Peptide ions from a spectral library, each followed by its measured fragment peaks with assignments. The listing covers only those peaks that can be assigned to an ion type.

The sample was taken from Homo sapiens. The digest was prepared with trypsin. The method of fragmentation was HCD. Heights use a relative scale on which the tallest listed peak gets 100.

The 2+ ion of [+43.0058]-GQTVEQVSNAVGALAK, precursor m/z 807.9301
129.102 [6][y1-H2O] 186.087 [13][int NA] 201.125 [6][y2-NH3] 218.150 [19][y2]
229.093 [32][b2] 242.151 [6][int GAL] 258.109 [6][int EQ] 312.131 [100][b3-H2O]
313.115 [6][b3-NH3] 330.141 [31][b3] 331.235 [10][y3] 357.177 [7][int VEQ]
402.271 [7][y4] 411.199 [45][b4-H2O] 429.209 [10][b4] 459.293 [37][y5]
540.241 [6][b5-H2O] 558.363 [12][y6] 629.397 [8][y7] 830.473 [35][y9]
929.542 [19][y10] 1186.641 [27][y12]
Reliability: 0.99

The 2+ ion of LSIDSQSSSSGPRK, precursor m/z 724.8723
101.072 [7][imm. Q] 129.102 [14][y1-H2O] 130.087 [7][y1-NH3] 147.114 [11][y1]
173.128 [60][a2] 183.113 [8][b2-H2O] 201.123 [83][b2] 216.098 [10][int SQ]
229.119 [16][int ID] 296.197 [28][b3-H2O] 316.151 [34][int SID] 400.264 [11][y3]
403.182 [6][int SIDS] 429.235 [24][b4] 457.288 [20][y4] 516.266 [6][b5]
544.321 [19][y5] 624.812 [7][y12 2+] 631.355 [25][y6] 668.325 [8][y13 2+]
718.386 [45][y7] 805.417 [100][y8] 916.446 [7][y9-NH3] 933.475 [41][y9]
1020.506 [73][y10] 1117.521 [9][y11-H2O] 1118.503 [13][y11-NH3] 1135.534 [95][y11]
1248.611 [17][y12] 1335.640 [7][y13]
Reliability: 0.99

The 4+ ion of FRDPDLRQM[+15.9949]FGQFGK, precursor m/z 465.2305
120.080 [95][imm. F] 129.102 [28][y1-H2O] 130.086 [12][y1-NH3] 147.112 [18][y1]
186.123 [11][y2-H2O] 204.133 [38][y2] 316.145 [9][b5 2+] 343.512 [20][b8 3+]
351.201 [45][y3] 419.201 [65][b3] 450.735 [22][b7 2+] 461.248 [13][y4-H2O]
462.232 [27][y4-NH3] 479.259 [15][y4] 514.765 [100][b8 2+] 536.280 [42][y5]
557.775 [12][y9 2+] 579.770 [9][b9-NH3 2+] 582.319 [11][y10-CH4SO 2+] 582.817 [11][y10-CH4SO 2+ M+1]
588.281 [63][b9 2+] 614.318 [18][y10 2+] 631.279 [86][b5] 683.348 [13][y6]
690.330 [13][b11 2+]
Reliability: 0.99